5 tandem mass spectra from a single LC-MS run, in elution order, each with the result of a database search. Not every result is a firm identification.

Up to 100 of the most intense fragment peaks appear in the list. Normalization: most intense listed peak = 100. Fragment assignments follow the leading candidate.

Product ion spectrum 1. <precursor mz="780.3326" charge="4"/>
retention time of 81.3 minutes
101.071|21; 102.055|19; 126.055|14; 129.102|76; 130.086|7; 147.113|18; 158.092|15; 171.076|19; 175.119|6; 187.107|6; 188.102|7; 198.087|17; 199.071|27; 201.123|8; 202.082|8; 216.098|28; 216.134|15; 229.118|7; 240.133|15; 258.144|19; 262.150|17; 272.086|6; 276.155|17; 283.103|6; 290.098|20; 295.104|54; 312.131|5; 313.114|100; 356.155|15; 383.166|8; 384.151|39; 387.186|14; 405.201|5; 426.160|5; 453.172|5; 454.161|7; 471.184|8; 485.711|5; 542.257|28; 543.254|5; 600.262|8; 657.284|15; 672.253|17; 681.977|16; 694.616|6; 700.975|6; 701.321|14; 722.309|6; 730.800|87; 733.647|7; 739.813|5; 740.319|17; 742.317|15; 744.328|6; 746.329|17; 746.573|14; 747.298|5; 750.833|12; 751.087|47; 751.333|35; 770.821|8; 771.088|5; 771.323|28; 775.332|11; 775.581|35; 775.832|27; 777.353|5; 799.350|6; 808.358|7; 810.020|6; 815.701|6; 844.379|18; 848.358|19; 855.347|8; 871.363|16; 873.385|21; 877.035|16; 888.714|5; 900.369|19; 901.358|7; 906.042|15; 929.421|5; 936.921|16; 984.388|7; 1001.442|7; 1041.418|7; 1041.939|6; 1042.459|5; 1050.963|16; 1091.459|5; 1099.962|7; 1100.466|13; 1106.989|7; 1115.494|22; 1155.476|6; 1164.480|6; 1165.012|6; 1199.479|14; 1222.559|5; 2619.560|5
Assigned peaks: 147.113 -> y1 +K; 276.155 -> y2 +E; 405.201 -> y3 +E; 542.257 -> y4 +H; 657.284 -> y5 +D; 1099.962 -> y18^2; 733.647 -> y18^3; 1164.480 -> y19^2 +E; 877.035 -> y22^3 +SDV; 906.042 -> y23^3 +S; 216.098 -> b2 +QS; 129.102 -> y1-H2O; 130.086 -> y1-NH3; 258.144 -> y2-H2O; 387.186 -> y3-H2O; 740.319 -> y6-H3PO4; 855.347 -> y7-H3PO4; 984.388 -> y8-H3PO4; 600.262 -> y10-H3PO4^2; 936.921 -> y16-H3PO4^2; 1001.442 -> y17-H3PO4^2; 1041.418 -> y17-H2O^2; 1041.939 -> y17-NH3^2; 1050.963 -> y18-H3PO4^2; 1091.459 -> y18-NH3^2; 1115.494 -> y19-H3PO4^2; 1155.476 -> y19-H2O^2; 1222.559 -> y21-H3PO4^2; 198.087 -> b2-H2O; 199.071 -> b2-NH3; 312.131 -> b3-H2O; 313.114 -> b3-NH3; 383.166 -> b4-H2O; 384.151 -> b4-NH3; 471.184 -> b5-NH3; 672.253 -> b7-H2O; 771.323 -> b8-H2O; 900.369 -> b9-H2O; 901.358 -> b9-NH3; 808.358 -> b15-H2O^2; 101.071 -> a1; 188.102 -> a2; 775.332 -> prec-H2O^4; 775.581 -> prec-NH3^4; 187.107 -> SV internal; 201.123 -> VE-CO internal; 202.082 -> SN internal; 216.134 -> SK internal; 229.118 -> VE internal; 272.086 -> SSD-H2O internal; 290.098 -> SSD internal; 102.055 -> imm(E); 775.832 -> prec-NH3^4 isotope; 1100.466 -> y18^2 isotope
Match: QSNASSDVEVEEKETSVSKEDT[Phospho]DHEEK picked at isotope +2 (confidence 0.80); else QSNASSDVEVEEKETSVS[Phospho]KEDTDHEEK picked at isotope +2 (confidence 0.15)
Organism: Homo sapiens

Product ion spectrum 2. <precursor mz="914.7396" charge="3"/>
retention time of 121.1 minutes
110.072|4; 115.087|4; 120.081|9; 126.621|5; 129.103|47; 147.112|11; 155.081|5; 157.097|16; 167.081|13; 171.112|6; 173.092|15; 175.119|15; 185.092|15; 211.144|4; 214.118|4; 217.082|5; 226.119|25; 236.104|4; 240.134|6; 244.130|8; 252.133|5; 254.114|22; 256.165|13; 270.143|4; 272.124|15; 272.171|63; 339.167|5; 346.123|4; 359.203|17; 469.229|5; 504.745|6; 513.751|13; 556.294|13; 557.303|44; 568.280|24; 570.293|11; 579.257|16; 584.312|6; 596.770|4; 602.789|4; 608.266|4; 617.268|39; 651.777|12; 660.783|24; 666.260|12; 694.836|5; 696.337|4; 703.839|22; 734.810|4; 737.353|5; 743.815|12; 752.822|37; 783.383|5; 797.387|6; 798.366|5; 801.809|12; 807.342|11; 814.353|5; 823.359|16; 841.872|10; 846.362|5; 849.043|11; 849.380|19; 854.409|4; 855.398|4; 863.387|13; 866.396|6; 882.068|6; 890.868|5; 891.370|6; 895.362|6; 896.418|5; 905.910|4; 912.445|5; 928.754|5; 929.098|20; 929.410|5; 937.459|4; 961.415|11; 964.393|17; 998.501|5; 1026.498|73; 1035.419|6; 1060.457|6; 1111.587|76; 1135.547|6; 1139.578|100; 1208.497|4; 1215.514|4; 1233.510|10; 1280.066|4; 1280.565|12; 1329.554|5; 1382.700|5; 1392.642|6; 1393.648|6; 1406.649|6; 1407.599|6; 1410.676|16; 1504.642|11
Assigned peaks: 175.119 -> y1 +R; 272.171 -> y2 +P; 359.203 -> y3 +S; 557.303 -> y5 +PT; 895.362 -> y9; 666.260 -> y13^2; 801.809 -> y16^2 +PSS; 173.092 -> b2 +AT; 244.130 -> b3 +A; 584.312 -> b6 +SPR; 912.445 -> b10; 1026.498 -> b11 +N; 513.751 -> b11^2; 1139.578 -> b12 +I; 570.293 -> b12^2; 1410.676 -> b15 +PSS; 797.387 -> y9-H3PO4; 964.393 -> y10-H3PO4; 1035.419 -> y11-H3PO4; 1233.510 -> y13-H3PO4; 617.268 -> y13-H3PO4^2; 660.783 -> y14-H3PO4^2; 1407.599 -> y15-H3PO4; 1504.642 -> y16-H3PO4; 752.822 -> y16-H3PO4^2; 866.396 -> y18-H3PO4^2; 155.081 -> b2-H2O; 226.119 -> b3-H2O; 504.745 -> b11-H2O^2; 1393.648 -> b15-NH3; 998.501 -> a11; 1111.587 -> a12; 1382.700 -> a15; 157.097 -> SP-CO internal; 167.081 -> SP-H2O internal; 185.092 -> SP internal; 211.144 -> IP internal; 252.133 -> PTA-H2O internal; 254.114 -> PSS-H2O internal; 270.143 -> PTA internal; 272.124 -> PSS internal
Match: ATASPRPSSGNIPSSPTAS[Phospho]GGGS[Phospho]PTSPR picked at isotope +1 (confidence 0.99)
Matched intensity: 62%
Backbone bonds with an ion: 12 of 27
Organism: Homo sapiens

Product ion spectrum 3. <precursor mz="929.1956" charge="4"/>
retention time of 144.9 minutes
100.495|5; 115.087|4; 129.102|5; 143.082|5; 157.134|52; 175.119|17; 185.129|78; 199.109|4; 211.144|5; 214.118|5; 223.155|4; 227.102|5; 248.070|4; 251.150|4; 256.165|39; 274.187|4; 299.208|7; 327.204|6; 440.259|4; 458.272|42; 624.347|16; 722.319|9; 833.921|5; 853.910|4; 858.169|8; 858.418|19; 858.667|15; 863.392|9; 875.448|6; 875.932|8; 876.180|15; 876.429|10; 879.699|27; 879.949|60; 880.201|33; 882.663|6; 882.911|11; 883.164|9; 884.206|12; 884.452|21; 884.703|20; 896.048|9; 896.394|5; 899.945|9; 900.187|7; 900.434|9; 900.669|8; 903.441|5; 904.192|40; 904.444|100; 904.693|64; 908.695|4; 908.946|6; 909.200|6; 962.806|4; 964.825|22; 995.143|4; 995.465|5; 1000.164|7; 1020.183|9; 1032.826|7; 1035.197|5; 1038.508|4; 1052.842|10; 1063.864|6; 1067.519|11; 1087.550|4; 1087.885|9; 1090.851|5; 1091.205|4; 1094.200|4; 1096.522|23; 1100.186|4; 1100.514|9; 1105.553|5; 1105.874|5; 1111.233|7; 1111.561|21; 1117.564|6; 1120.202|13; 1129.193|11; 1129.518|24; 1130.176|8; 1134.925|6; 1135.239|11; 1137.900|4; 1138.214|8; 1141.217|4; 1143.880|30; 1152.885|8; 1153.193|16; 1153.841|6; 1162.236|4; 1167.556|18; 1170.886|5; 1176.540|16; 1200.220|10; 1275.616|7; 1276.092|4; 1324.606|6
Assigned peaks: 175.119 -> y1 +R; 274.187 -> y2 +V; 458.272 -> y4 +PS; 722.319 -> y6 +PS[Phospho]; 995.143 -> y26^3; 1032.826 -> y27^3 +L; 1100.186 -> y29^3 +SD; 1129.193 -> y30^3 +S; 1152.885 -> y31^3 +A; 1176.540 -> y32^3 +A; 882.663 -> y32^4; 1200.220 -> y33^3 +A; 185.129 -> b2 +IA; 256.165 -> b3 +A; 327.204 -> b4 +A; 440.259 -> y4-H2O; 624.347 -> y6-H3PO4; 1275.616 -> b25-H2O^2; 157.134 -> a2; 299.208 -> a4; 904.192 -> prec-H3PO4^4; 214.118 -> AAA internal; 882.911 -> y32^4 isotope; 883.164 -> y32^4 2nd isotope; 904.444 -> prec-H3PO4^4 isotope; 904.693 -> prec-H3PO4^4 2nd isotope; 1100.514 -> y29^3 isotope; 1129.518 -> y30^3 isotope
Match: IAAASSDLYLRPGSEQPGRPGSHGYVRS[Phospho]PS[Phospho]PSVR picked at isotope +2 (confidence 0.25); else IAAASS[Phospho]DLYLRPGSEQPGRPGSHGYVRSPS[Phospho]PSVR picked at isotope +2 (confidence 0.25); else IAAAS[Phospho]SDLYLRPGSEQPGRPGSHGYVRSPS[Phospho]PSVR picked at isotope +2 (confidence 0.15); else IAAASSDLYLRPGSEQPGRPGS[Phospho]HGYVRSPS[Phospho]PSVR picked at isotope +2 (confidence 0.10)

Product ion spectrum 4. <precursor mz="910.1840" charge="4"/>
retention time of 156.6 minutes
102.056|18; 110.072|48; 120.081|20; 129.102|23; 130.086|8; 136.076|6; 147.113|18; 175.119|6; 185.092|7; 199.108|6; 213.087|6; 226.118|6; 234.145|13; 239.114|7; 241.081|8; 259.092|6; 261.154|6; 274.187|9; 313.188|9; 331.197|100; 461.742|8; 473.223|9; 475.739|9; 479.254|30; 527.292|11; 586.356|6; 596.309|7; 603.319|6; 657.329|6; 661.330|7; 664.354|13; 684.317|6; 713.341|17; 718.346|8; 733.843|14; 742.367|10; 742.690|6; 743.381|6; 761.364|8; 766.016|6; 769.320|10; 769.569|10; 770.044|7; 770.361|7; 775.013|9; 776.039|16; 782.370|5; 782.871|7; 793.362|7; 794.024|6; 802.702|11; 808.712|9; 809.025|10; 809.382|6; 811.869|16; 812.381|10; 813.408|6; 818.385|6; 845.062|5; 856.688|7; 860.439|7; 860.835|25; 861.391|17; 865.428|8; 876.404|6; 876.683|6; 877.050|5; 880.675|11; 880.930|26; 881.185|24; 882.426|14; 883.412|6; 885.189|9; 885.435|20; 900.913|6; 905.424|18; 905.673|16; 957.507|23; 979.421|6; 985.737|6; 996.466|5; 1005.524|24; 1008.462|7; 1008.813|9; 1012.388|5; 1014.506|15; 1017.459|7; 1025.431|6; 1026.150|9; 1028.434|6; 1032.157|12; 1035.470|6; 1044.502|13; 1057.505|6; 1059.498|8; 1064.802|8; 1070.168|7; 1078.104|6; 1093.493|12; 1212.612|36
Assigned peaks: 147.113 -> y1 +K; 234.145 -> y2 +S; 331.197 -> y3 +P; 586.356 -> y6 +AAI; 1014.506 -> y10; 1212.612 -> y12 +PT; 657.329 -> y13^2 +T; 845.062 -> y23^3; 1093.493 -> b19^2; 775.013 -> b20^3 +H; 808.712 -> b21^3 +T; 1017.459 -> b27^3; 1064.802 -> b29^3 +AA; 129.102 -> y1-H2O; 130.086 -> y1-NH3; 313.188 -> y3-H2O; 813.408 -> y8-NH3; 1005.524 -> b10-H3PO4; 713.341 -> b13-H3PO4^2; 1028.434 -> b18-NH3^2; 1044.502 -> b19-H3PO4^2; 885.189 -> prec-H3PO4^4; 905.424 -> prec-NH3^4; 102.056 -> imm(E); 110.072 -> imm(H); 136.076 -> imm(Y); 885.435 -> prec-H3PO4^4 isotope; 905.673 -> prec-NH3^4 isotope
Match: RGLLSNHTGS[Phospho]PRS[Phospho]PSTTYLHTPTPSEDAAIPSK picked at isotope +2 (confidence 0.50); else RGLLS[Phospho]NHTGSPRS[Phospho]PSTTYLHTPTPSEDAAIPSK picked at isotope +2 (confidence 0.20); else RGLLSNHT[Phospho]GSPRS[Phospho]PSTTYLHTPTPSEDAAIPSK picked at isotope +2 (confidence 0.10)

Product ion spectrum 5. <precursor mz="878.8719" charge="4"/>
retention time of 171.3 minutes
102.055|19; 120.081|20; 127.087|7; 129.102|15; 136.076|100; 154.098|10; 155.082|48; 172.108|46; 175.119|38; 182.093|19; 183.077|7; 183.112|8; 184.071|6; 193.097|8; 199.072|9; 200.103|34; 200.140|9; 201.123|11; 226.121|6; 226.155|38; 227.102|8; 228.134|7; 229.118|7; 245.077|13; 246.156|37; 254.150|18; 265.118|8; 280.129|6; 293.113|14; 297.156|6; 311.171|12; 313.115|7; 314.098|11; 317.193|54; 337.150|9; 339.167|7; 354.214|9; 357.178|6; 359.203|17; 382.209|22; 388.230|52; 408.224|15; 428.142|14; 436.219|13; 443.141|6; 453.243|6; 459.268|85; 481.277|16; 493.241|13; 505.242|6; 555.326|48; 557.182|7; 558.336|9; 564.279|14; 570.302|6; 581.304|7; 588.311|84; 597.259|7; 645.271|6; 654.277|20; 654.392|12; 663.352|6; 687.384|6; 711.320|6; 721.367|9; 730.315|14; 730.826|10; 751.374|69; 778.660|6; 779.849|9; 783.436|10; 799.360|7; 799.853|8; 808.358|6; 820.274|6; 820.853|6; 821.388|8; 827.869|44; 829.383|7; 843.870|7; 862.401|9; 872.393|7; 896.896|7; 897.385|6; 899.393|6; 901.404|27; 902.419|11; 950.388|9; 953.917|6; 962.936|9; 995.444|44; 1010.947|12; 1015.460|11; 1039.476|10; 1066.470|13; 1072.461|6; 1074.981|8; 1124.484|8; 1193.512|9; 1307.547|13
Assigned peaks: 175.119 -> y1 +R; 246.156 -> y2 +A; 317.193 -> y3 +A; 388.230 -> y4 +A; 459.268 -> y5 +A; 588.311 -> y6 +E; 751.374 -> y7 +Y; 995.444 -> y9 +DE; 1124.484 -> y10 +E; 200.103 -> b2 +QA; 297.156 -> b3 +P; 453.243 -> b5 +GV; 581.304 -> b7 +GA; 570.302 -> y6-H2O; 862.401 -> y8-H2O; 1193.512 -> y11-H3PO4; 597.259 -> y11-H3PO4^2; 1307.547 -> y12-H3PO4; 654.277 -> y12-H3PO4^2; 182.093 -> b2-H2O; 183.077 -> b2-NH3; 280.129 -> b3-NH3; 337.150 -> b4-NH3; 436.219 -> b5-NH3; 493.241 -> b6-NH3; 564.279 -> b7-NH3; 663.352 -> b8-NH3; 820.853 -> b17-H2O^2; 899.393 -> b19-NH3^2; 962.936 -> b21-H2O^2; 172.108 -> a2; 127.087 -> PG-CO internal; 155.082 -> PG internal; 201.123 -> EV-CO internal; 226.121 -> APG internal; 227.102 -> PE internal; 228.134 -> VGA internal; 229.118 -> EV internal; 245.077 -> ED internal; 254.150 -> PGV internal; 265.118 -> EY-CO internal; 293.113 -> EY internal; 311.171 -> PGVG internal; 357.178 -> EVGA internal; 382.209 -> PGVGA internal; 481.277 -> PGVGAV internal; 102.055 -> imm(E); 136.076 -> imm(Y)
Match: QAPGVGAVGGGS[Phospho]PEREEVGAGYNS[Phospho]EDEYEAAAAR picked at isotope +2 (confidence 0.90)
Matched intensity: 64%
Backbone bonds with an ion: 13 of 33
Organism: Homo sapiens

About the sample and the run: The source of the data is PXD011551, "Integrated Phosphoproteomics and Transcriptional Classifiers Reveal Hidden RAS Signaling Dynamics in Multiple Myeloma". Sampled organism(s): Homo sapiens. Phosphoproteomics of human multiple myeloma cell lines to study RAS-related signaling. Here two lines, MM.1S and AMO-1, are profiled in three biological replicates each, label-free. Cells lysed in guanidine HCl, trypsin digested, desalted on C18, phosphopeptides enriched by Fe3+-IMAC; nanoLC 3.5 h gradient on C18, Q Exactive Plus, data-dependent HCD, label-free. Recorded for this sample: health: multiple myeloma; strain: MM.1S; extract: phosphopeptide enrichment (Fe3+-IMAC). Protein cleavage by trypsin. Fragmentation by HCD; spectra measured on Q Exactive Plus.